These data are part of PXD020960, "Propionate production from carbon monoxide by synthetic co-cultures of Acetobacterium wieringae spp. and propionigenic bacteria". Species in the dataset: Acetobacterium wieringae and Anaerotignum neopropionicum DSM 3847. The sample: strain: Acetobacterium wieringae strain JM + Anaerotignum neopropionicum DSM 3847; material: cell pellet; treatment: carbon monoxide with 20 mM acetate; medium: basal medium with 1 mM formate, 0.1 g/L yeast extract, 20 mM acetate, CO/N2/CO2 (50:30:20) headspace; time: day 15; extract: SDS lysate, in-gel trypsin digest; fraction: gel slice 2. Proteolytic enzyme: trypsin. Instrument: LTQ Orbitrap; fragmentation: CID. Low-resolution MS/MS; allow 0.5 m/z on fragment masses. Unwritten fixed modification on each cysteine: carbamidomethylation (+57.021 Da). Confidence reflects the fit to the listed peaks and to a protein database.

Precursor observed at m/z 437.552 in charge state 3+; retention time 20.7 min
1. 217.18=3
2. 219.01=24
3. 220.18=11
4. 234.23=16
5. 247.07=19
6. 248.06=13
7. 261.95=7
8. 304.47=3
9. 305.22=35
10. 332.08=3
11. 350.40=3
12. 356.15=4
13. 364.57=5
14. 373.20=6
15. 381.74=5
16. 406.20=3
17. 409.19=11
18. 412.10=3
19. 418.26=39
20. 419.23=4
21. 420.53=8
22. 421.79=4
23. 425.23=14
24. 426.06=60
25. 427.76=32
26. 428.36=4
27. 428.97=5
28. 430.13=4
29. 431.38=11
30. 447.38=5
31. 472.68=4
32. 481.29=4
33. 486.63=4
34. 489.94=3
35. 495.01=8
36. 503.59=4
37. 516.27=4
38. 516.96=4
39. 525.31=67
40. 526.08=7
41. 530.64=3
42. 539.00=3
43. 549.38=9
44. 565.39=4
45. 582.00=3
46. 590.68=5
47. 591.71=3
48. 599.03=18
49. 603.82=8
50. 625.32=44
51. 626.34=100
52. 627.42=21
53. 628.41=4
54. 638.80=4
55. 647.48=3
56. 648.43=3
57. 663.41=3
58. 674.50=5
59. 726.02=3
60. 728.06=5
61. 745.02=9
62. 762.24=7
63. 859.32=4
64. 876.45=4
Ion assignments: y2 = 234.23 | y3 = 305.22 | y4 = 418.26 | y5 = 549.38 | y6 = 663.41 | y9++ = 525.31 | y10++ = 599.03 | b5 = 648.43 | b6 = 762.24 | b6++ = 381.74 | y4 isotope = 419.23
Best hit: NFKEENMLASK
Certainty: high
PTMs: none
Monoisotopic mass: 1309.6336 Da
Bonds covered: 7 of 10
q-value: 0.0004
Precursor neutral mass: 1309.634 Da